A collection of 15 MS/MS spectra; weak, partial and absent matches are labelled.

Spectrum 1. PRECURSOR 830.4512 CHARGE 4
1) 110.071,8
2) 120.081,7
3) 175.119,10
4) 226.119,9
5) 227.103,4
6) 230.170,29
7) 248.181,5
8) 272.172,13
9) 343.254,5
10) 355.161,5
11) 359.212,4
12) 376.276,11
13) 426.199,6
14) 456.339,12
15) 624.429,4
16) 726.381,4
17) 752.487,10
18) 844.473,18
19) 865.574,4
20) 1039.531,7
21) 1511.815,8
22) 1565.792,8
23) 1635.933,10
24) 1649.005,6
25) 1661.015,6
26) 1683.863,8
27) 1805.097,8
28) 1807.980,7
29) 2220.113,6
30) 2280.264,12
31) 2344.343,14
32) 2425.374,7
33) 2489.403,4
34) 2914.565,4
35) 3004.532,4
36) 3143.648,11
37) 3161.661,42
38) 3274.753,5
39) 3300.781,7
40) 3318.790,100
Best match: (+229.16)-EAFSLFDK(+229.16)DGDGTITTK(+229.16)ELGTVMR
Confidence: high
Modifications: a TMT 6/10/11-plex tag on the N-terminus, a TMT 6/10/11-plex tag on K8 and a TMT 6/10/11-plex tag on K17
Share of listed intensity explained: 46%
Species: Homo sapiens
Marked peaks:
y1 +R	175.119
y13	1635.933
y15 +GD	1807.980
y17 +K(+229.16)D	2280.264
b1 +(+229.16)-E	359.212
b7	1039.531
b9 +K(+229.16)D	1511.815
b11 +GD	1683.863
b21	2914.565
precursor	3318.790
F immonium	120.081
tag ion	230.170

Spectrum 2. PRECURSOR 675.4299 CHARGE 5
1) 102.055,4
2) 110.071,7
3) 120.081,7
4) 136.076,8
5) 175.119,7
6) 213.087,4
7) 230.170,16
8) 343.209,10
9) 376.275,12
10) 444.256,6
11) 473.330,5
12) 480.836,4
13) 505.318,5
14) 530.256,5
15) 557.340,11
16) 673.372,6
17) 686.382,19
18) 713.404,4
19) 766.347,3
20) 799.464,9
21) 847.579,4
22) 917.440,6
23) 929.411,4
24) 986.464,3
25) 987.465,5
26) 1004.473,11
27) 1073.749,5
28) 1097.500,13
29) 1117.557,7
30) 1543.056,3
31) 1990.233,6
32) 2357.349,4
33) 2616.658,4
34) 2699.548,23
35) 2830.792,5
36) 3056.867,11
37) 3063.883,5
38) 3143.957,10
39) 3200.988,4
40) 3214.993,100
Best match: (+229.16)-ALELTGLK(+229.16)VFGNEIK(+229.16)LEK(+229.16)PK(+229.16)
Confidence: high
Modifications: a TMT 6/10/11-plex tag on the N-terminus, a TMT 6/10/11-plex tag on K8, a TMT 6/10/11-plex tag on K15, a TMT 6/10/11-plex tag on K18 and a TMT 6/10/11-plex tag on K20
Share of listed intensity explained: 16%
Species: Homo sapiens
Marked peaks:
y1 +K(+229.16)	376.275
y2 +P	473.330
y7	1543.056
y11	1990.233
y15	2616.658
y17 +LT	2830.792
E immonium	102.055
F immonium	120.081
tag ion	230.170

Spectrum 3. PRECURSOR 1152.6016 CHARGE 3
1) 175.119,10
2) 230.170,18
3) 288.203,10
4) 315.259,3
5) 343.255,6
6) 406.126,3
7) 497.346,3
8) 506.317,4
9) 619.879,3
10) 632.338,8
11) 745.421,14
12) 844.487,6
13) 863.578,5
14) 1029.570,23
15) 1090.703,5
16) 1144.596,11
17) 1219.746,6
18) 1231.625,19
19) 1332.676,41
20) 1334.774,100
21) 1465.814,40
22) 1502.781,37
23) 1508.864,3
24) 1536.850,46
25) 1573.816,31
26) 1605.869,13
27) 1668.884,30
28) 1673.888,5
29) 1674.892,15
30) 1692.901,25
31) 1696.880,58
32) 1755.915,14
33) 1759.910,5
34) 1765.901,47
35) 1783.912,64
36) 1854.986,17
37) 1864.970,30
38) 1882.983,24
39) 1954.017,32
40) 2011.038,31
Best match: (+229.16)-IYK(+229.16)LNEDMAC(+57.02)SVAGITSDANVLTNELR
Confidence: very high
Modifications: a TMT 6/10/11-plex tag on the N-terminus, a TMT 6/10/11-plex tag on K3 and carbamidomethylation on C10
Share of listed intensity explained: 92%
Species: Homo sapiens
Marked peaks:
y1 +R	175.119
y2 +L	288.203
y5 +TNE	632.338
y6 +L	745.421
y7 +V	844.487
y9 +AN	1029.570
y10 +D	1144.596
y11 +S	1231.625
y12 +T	1332.676
y14 +GI	1502.781
y15 +A	1573.816
y17 +SV	1759.910
b1 +(+229.16)-I	343.255
b2 +Y	506.317
b3 +K(+229.16)	863.578
b5 +LN	1090.703
b6 +E	1219.746
b7 +D	1334.774
b8 +M	1465.814
b9 +A	1536.850
b10 +C(+57.02)	1696.880
b11 +S	1783.912
b12 +V	1882.983
b13 +A	1954.017
b14 +G	2011.038
b11-H2O	1765.901
b12-H2O	1864.970
a1	315.259
a9	1508.864
a10	1668.884
a11	1755.915
a12	1854.986
tag ion	230.170

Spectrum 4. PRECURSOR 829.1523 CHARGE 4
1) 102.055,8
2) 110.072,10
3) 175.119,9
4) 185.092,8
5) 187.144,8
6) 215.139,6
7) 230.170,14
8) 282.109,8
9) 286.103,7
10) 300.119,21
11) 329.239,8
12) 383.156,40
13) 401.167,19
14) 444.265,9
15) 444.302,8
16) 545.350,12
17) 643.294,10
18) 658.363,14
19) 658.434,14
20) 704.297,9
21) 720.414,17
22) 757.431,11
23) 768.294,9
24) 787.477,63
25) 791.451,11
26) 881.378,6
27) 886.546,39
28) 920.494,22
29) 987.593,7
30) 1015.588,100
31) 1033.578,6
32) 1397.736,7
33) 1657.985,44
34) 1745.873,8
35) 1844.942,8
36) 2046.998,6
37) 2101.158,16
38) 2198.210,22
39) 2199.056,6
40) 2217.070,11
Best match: (+229.16)-VLYDAELSQM(+15.99)QTHVSDTSVVLSM(+15.99)DNNR
Confidence: low
Marked peaks:
y1 +R	175.119
b1 +(+229.16)-V	329.239
b4 +LYD	720.414
b5 +A	791.451
b6 +E	920.494
b7 +L	1033.578
E immonium	102.055
H immonium	110.072
tag ion	230.170

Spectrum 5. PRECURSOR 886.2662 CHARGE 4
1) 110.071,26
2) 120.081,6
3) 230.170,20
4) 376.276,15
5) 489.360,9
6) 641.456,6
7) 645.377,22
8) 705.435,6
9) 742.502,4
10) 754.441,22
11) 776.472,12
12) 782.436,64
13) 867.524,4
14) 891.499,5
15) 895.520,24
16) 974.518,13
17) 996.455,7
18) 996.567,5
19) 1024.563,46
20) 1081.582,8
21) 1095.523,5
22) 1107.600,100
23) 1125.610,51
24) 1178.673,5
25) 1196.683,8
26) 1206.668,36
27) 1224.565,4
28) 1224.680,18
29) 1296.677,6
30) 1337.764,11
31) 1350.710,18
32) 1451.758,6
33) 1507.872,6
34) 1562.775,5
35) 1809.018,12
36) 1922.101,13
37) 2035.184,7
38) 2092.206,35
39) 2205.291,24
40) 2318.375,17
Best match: (+229.16)-SALSGHLETVILGLLK(+229.16)TPAQYDASELK(+229.16)
Confidence: very high
Modifications: a TMT 6/10/11-plex tag on the N-terminus, a TMT 6/10/11-plex tag on K16 and a TMT 6/10/11-plex tag on K27
Share of listed intensity explained: 91%
Marked peaks:
y1 +K(+229.16)	376.276
y2 +L	489.360
y4 +SE	705.435
y5 +A	776.472
y6 +D	891.499
y10	1350.710
y11 +T	1451.758
y12 +K(+229.16)	1809.018
y13 +L	1922.101
y14 +L	2035.184
y15 +G	2092.206
y16 +L	2205.291
y17 +I	2318.375
b5	645.377
b6 +H	782.436
b7 +L	895.520
b8 +E	1024.563
b9 +T	1125.610
b10 +V	1224.680
b11 +I	1337.764
b13 +LG	1507.872
b13 2+	754.441
b15 2+ +LL	867.524
b9-H2O	1107.600
b10-H2O	1206.668
a8	996.567
a10	1196.683
internal-GLLK(+229.16)	641.456
H immonium	110.071
tag ion	230.170

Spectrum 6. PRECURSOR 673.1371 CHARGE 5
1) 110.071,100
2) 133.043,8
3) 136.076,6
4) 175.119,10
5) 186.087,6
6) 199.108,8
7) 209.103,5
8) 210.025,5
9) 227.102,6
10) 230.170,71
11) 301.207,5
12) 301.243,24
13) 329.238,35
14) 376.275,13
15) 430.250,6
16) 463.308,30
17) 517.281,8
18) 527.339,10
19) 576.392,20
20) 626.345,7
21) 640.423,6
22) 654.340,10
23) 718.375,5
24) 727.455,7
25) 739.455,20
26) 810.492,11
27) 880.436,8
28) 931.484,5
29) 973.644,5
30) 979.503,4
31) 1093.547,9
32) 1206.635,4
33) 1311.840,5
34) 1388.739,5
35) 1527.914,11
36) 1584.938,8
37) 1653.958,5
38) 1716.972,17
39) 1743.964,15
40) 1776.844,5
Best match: (+229.16)-AESHPEVNIEHLGQVVQC(+57.02)SREEGLVC(+57.02)R
Confidence: high
Modifications: a TMT 6/10/11-plex tag on the N-terminus, carbamidomethylation on C18 and carbamidomethylation on C26
Share of listed intensity explained: 47%
Species: Homo sapiens
Marked peaks:
y1 +R	175.119
y15	1776.844
b1 +(+229.16)-A	301.207
b2 +E	430.250
b3 +S	517.281
b4 +H	654.340
b6 +PE	880.436
b7 +V	979.503
b8 +N	1093.547
b9 +I	1206.635
a4	626.345
H immonium	110.071
C(cam) immonium	133.043
tag ion	230.170

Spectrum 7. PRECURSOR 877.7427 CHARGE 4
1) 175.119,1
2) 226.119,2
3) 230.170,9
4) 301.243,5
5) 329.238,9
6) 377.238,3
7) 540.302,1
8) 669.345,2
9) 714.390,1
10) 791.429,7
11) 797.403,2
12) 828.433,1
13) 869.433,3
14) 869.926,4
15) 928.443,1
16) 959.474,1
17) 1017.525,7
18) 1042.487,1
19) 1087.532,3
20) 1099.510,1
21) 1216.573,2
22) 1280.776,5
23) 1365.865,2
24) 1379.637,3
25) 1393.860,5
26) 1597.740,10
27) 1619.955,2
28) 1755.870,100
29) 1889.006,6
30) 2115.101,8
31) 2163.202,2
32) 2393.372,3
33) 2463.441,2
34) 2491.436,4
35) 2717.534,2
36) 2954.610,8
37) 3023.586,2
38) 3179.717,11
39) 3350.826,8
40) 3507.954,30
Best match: (+229.16)-VPQPGNTK(+229.16)IPEPGC(+57.02)TK(+229.16)VPEPGC(+57.02)TK(+229.16)
Confidence: high
Modifications: a TMT 6/10/11-plex tag on the N-terminus, a TMT 6/10/11-plex tag on K8, carbamidomethylation on C14, a TMT 6/10/11-plex tag on K16, carbamidomethylation on C22 and a TMT 6/10/11-plex tag on K24
Share of listed intensity explained: 43%
Species: Homo sapiens
Marked peaks:
y5	791.429
y7 +PE	1017.525
y13	1889.006
y15 +PE	2115.101
y21	2954.610
y23 +PQ	3179.717
b1 +(+229.16)-V	329.238
b8	1280.776
b9 +I	1393.860
b11 +PE	1619.955
b17	2491.436
b19 +PE	2717.534
a1	301.243
a9	1365.865
a17	2463.441
precursor	3507.954
tag ion	230.170

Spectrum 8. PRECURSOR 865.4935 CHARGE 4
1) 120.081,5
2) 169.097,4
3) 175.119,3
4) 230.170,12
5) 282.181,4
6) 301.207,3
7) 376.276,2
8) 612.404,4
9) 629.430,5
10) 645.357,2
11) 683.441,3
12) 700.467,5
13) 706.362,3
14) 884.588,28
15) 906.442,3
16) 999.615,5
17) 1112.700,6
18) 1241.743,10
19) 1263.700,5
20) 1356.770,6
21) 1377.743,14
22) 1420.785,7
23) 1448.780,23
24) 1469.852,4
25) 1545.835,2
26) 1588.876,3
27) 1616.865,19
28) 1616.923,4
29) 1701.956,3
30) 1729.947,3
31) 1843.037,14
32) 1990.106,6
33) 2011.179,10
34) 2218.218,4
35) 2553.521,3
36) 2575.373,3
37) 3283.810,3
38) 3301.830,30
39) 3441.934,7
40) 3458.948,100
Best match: (+229.16)-AFEEAEK(+229.16)NAPAIIFIDELDAIAPK(+229.16)R
Confidence: very high
Modifications: a TMT 6/10/11-plex tag on the N-terminus, a TMT 6/10/11-plex tag on K7 and a TMT 6/10/11-plex tag on K24
Share of listed intensity explained: 88%
Species: Homo sapiens
Marked peaks:
y1 +R	175.119
y3 +PK(+229.16)	629.430
y4 +A	700.467
y6 +AI	884.588
y7 +D	999.615
y8 +L	1112.700
y9 +E	1241.743
y10 +D	1356.770
y11 +I	1469.852
y12 +F	1616.923
y16	2011.179
y19 +K(+229.16)NA	2553.521
b1 +(+229.16)-A	301.207
b4 +FEE	706.362
b6 +AE	906.442
b7 +K(+229.16)	1263.700
b8 +N	1377.743
b9 +A	1448.780
b10 +P	1545.835
b11 +A	1616.865
b12 +I	1729.947
b13 +I	1843.037
b14 +F	1990.106
b16 +ID	2218.218
b19 +ELD	2575.373
y3-NH3	612.404
y4-NH3	683.441
a9	1420.785
a11	1588.876
a12	1701.956
precursor	3458.948
internal-AP	169.097
internal-PAI	282.181
F immonium	120.081
tag ion	230.170

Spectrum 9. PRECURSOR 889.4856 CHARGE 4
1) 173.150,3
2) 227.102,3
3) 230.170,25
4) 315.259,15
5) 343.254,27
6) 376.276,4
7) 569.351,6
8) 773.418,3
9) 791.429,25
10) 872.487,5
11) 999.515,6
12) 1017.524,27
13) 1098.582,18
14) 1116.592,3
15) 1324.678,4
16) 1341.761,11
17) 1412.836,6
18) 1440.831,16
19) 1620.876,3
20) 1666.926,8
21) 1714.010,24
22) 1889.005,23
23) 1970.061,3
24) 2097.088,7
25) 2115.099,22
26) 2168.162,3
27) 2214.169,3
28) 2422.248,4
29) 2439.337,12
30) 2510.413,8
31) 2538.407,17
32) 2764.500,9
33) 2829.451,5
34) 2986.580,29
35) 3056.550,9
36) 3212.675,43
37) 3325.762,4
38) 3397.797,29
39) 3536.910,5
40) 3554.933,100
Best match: (+229.16)-IPEPGC(+57.02)TK(+229.16)VPEPGC(+57.02)TK(+229.16)VPEPGC(+57.02)TK(+229.16)
Confidence: high
Modifications: a TMT 6/10/11-plex tag on the N-terminus, carbamidomethylation on C6, a TMT 6/10/11-plex tag on K8, carbamidomethylation on C14, a TMT 6/10/11-plex tag on K16, carbamidomethylation on C22 and a TMT 6/10/11-plex tag on K24
Share of listed intensity explained: 83%
Species: Homo sapiens
Marked peaks:
y1 +K(+229.16)	376.276
y5	791.429
y7 +PE	1017.524
y8 +V	1116.592
y13	1889.005
y15 +PE	2115.099
y16 +V	2214.169
y21	2986.580
y23 +PE	3212.675
b1 +(+229.16)-I	343.254
b3 +PE	569.351
b8	1341.761
b9 +V	1440.831
b11 +PE	1666.926
b16	2439.337
b17 +V	2538.407
b19 +PE	2764.500
y5-H2O	773.418
y7-H2O	999.515
y8-H2O	1098.582
y15-H2O	2097.088
a1	315.259
a9	1412.836
a17	2510.413
precursor	3554.933
internal-PE	227.102
internal-PGC(+57.02)TK(+229.16)V	872.487
tag ion	230.170

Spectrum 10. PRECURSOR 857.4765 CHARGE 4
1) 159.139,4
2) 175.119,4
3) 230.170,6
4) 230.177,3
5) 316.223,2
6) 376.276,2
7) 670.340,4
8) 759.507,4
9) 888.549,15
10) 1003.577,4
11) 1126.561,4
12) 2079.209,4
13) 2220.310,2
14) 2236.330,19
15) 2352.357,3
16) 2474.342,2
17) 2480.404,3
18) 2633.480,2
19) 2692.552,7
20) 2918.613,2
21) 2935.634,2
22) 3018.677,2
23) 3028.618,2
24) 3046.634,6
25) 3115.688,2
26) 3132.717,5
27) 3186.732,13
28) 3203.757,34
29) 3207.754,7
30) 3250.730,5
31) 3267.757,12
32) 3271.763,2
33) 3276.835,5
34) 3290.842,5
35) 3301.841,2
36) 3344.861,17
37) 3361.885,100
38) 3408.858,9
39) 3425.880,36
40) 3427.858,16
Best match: (+229.16)-NM(+15.99)QDLVEDLK(+229.16)NK(+229.16)YEDEINK(+229.16)R
Confidence: high
Modifications: a TMT 6/10/11-plex tag on the N-terminus, oxidation on M2, a TMT 6/10/11-plex tag on K10, a TMT 6/10/11-plex tag on K12 and a TMT 6/10/11-plex tag on K19
Share of listed intensity explained: 13%
Marked peaks:
y1 +R	175.119
y4 +INK(+229.16)	759.507
y5 +E	888.549
y6 +D	1003.577
y13	2352.357
y12-NH3	2220.310
y18-H2O	2918.613
b4-CH4SO	670.340
b8-CH4SO	1126.561
a1	316.223
tag ion	230.170

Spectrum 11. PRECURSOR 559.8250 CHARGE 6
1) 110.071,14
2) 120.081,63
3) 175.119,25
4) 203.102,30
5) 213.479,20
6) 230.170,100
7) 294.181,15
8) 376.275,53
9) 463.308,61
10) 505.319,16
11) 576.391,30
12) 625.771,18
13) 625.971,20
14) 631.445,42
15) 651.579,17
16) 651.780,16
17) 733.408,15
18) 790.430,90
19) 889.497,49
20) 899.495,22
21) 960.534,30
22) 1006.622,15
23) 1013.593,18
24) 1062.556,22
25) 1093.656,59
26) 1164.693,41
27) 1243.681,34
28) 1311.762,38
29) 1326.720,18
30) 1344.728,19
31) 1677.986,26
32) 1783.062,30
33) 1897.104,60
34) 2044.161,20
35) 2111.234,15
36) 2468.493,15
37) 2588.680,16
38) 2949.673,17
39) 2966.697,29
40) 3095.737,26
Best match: (+229.16)-TQEREQIMVLNNK(+229.16)FASFIDK(+229.16)VR
Confidence: high
Modifications: a TMT 6/10/11-plex tag on the N-terminus, a TMT 6/10/11-plex tag on K13 and a TMT 6/10/11-plex tag on K20
Share of listed intensity explained: 37%
Species: Homo sapiens
Marked peaks:
y1 +R	175.119
y3 +K(+229.16)V	631.445
y6 +FID	1006.622
y7 +S	1093.656
y8 +A	1164.693
y9 +F	1311.762
y11 +NK(+229.16)	1783.062
y12 +N	1897.104
F immonium	120.081
tag ion	230.170

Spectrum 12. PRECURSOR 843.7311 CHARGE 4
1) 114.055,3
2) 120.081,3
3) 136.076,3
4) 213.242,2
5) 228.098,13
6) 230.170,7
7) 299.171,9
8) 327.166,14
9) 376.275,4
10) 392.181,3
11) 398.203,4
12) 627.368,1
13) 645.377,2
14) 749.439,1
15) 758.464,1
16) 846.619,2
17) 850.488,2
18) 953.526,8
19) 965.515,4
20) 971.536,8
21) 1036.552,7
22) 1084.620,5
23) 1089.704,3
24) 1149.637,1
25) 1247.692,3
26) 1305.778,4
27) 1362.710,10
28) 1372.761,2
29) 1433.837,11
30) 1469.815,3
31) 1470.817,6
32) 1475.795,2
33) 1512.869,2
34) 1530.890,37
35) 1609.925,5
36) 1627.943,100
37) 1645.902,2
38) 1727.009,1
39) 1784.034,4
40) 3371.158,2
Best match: (+42.01)-ANVADTK(+229.16)LYDILGVPPGASENELK(+229.16)K(+229.16)
Confidence: very high
Modifications: acetylation on the N-terminus, a TMT 6/10/11-plex tag on K7, a TMT 6/10/11-plex tag on K24 and a TMT 6/10/11-plex tag on K25
Share of listed intensity explained: 88%
Species: Homo sapiens
Marked peaks:
y1 +K(+229.16)	376.275
y3 +LK(+229.16)	846.619
y5 +NE	1089.704
y7 +SE	1305.778
y9 +GA	1433.837
y10 +P	1530.890
y11 +P	1627.943
y12 +V	1727.009
y13 +G	1784.034
b1 +(+42.01)-A	114.055
b2 +N	228.098
b3 +V	327.166
b4 +A	398.203
b7 +DTK(+229.16)	971.536
b8 +L	1084.620
b9 +Y	1247.692
b10 +D	1362.710
b11 +I	1475.795
b13 +LG	1645.902
y10-H2O	1512.869
y11-H2O	1609.925
b7-H2O	953.526
a3	299.171
internal-LYD	392.181
internal-ADTK(+229.16)	645.377
internal-K(+229.16)LYD	749.439
Y immonium	136.076
tag ion	230.170

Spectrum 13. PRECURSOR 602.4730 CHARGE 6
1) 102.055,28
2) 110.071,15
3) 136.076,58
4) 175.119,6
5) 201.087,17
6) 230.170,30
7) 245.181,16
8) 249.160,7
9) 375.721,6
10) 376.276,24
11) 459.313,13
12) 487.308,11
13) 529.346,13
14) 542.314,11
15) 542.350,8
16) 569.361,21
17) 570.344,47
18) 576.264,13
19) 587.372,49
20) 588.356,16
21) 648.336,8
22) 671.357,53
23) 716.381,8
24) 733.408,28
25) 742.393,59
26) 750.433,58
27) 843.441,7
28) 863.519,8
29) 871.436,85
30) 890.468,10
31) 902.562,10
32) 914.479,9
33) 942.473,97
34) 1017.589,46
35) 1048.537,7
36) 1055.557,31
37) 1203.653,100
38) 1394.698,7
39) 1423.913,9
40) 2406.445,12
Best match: (+229.16)-DAC(+57.02)IIEK(+229.16)GEEHC(+57.02)GHLIEAHK(+229.16)EC(+57.02)MR
Confidence: low
Marked peaks:
y1 +R	175.119
b3 +(+229.16)-DAC(+57.02)	576.264
b12-NH3 2+	942.473
E immonium	102.055
H immonium	110.071
tag ion	230.170

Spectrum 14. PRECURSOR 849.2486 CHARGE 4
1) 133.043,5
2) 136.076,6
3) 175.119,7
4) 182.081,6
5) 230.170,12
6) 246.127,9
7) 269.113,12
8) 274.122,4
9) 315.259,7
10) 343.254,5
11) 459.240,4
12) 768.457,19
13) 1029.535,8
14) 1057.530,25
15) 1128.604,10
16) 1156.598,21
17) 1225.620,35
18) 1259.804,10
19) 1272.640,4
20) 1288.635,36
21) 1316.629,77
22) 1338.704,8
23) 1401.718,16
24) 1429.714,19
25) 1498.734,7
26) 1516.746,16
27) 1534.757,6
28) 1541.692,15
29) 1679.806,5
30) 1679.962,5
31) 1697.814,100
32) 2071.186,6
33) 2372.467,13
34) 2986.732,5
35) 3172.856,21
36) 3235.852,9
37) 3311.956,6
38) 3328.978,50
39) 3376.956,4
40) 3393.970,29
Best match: (+229.16)-IM(+15.99)GPNYTPGK(+229.16)K(+229.16)EDLYLK(+229.16)PIQR
Confidence: low
Marked peaks:
y1 +R	175.119
y8	1259.804
y14	2372.467
b1 +(+229.16)-I	343.254
b13-CH4SO	2071.186
a1	315.259
precursor	3393.970
Y immonium	136.076
tag ion	230.170

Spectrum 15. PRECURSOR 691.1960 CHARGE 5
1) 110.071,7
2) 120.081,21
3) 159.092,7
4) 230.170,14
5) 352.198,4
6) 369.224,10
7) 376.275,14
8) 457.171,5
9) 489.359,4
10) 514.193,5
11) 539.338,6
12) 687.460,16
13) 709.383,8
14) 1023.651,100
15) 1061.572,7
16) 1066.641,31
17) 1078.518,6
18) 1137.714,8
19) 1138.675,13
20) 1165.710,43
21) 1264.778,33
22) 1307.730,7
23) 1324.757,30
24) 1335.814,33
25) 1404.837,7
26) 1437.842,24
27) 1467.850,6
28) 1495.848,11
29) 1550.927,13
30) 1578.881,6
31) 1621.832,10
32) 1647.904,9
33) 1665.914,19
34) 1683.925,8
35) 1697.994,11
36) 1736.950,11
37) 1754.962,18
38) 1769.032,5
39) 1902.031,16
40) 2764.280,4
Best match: (+229.16)-AHGVDK(+229.16)VVAC(+57.02)TSAFLLWDPTK(+229.16)VPPR
Confidence: very high
Modifications: a TMT 6/10/11-plex tag on the N-terminus, a TMT 6/10/11-plex tag on K6, carbamidomethylation on C10 and a TMT 6/10/11-plex tag on K21
Share of listed intensity explained: 85%
Species: Homo sapiens
Marked peaks:
y3 +PPR	369.224
y7	1023.651
y8 +D	1138.675
y9 +W	1324.757
y10 +L	1437.842
y11 +L	1550.927
y12 +F	1697.994
y13 +A	1769.032
b5	709.383
b6 +K(+229.16)	1066.641
b7 +V	1165.710
b8 +V	1264.778
b9 +A	1335.814
b10 +C(+57.02)	1495.848
b12 +TS	1683.925
b13 +A	1754.962
b14 +F	1902.031
y3-NH3	352.198
y9-NH3	1307.730
b11-H2O	1578.881
b12-H2O	1665.914
b13-H2O	1736.950
a7	1137.714
a10	1467.850
H immonium	110.071
F immonium	120.081
W immonium	159.092
tag ion	230.170

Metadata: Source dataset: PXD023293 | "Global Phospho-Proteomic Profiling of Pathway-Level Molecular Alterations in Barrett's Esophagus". In terms of species, the sample is from Homo sapiens. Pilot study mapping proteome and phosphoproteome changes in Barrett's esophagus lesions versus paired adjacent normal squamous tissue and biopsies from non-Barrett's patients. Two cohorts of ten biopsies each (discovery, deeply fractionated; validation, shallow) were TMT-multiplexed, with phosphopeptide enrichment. Enzyme: trypsin. The experiment used Q Exactive HF-X as its mass spectrometer. Charge deconvolution was applied to those fragments whose charge was readable.